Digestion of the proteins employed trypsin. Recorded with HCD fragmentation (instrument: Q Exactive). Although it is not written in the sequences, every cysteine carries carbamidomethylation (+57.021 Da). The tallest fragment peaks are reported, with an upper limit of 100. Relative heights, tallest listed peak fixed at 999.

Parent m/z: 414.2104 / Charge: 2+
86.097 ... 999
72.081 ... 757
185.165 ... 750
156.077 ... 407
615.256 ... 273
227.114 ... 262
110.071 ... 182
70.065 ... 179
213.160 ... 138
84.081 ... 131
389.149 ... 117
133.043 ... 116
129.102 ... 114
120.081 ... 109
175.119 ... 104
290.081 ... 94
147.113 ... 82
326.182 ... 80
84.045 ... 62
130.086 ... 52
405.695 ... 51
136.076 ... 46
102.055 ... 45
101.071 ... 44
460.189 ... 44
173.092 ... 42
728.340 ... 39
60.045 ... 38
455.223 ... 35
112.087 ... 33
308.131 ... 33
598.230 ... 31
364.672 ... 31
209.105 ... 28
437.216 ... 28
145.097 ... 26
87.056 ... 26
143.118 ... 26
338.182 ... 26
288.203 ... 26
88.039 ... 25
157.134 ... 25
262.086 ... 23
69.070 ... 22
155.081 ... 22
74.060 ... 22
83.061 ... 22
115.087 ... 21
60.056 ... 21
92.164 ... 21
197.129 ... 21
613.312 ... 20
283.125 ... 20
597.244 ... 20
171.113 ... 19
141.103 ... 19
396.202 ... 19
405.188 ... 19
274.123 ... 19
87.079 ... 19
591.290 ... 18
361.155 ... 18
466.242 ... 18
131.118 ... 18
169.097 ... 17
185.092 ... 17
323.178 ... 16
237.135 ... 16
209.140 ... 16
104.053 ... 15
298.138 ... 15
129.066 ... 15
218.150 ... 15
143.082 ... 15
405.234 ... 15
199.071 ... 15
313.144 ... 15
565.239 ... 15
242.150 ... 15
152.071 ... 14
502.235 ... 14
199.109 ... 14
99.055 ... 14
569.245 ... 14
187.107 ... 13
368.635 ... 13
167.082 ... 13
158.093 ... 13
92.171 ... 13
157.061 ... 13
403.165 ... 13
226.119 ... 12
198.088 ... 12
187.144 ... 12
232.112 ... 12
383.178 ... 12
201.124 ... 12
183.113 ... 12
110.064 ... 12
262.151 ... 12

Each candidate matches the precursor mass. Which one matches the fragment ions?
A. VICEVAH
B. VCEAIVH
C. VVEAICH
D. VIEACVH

A. b and y ions matched in the spectrum: 10 for A, 5 for B, 3 for C and 6 for D.

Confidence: 99%
Peak identities:
m/z 156.08: y(1)
m/z 227.11: y(2)
m/z 326.18: y(3)
m/z 455.22: y(4)
m/z 615.26: y(5)
m/z 308.13: y(5)++
m/z 728.34: y(6)
m/z 364.67: y(6)++
m/z 213.16: b(2)
m/z 502.24: b(4)
m/z 209.11: y(2)-H2O
m/z 437.22: y(4)-H2O
m/z 597.24: y(5)-H2O
m/z 185.17: a(2)
m/z 405.70: parent-NH3++
m/z 143.12: int VA-CO
m/z 171.11: int VA
m/z 262.09: int CE-CO
m/z 274.12: int IC
m/z 290.08: int CE
m/z 389.15: int CEV
m/z 403.17: int ICE
m/z 460.19: int CEVA
m/z 72.08: imm. V
m/z 84.05: imm. E-H2O
m/z 86.10: imm. L/I
m/z 102.06: imm. E
m/z 110.07: imm. H
m/z 133.04: imm. C(cam)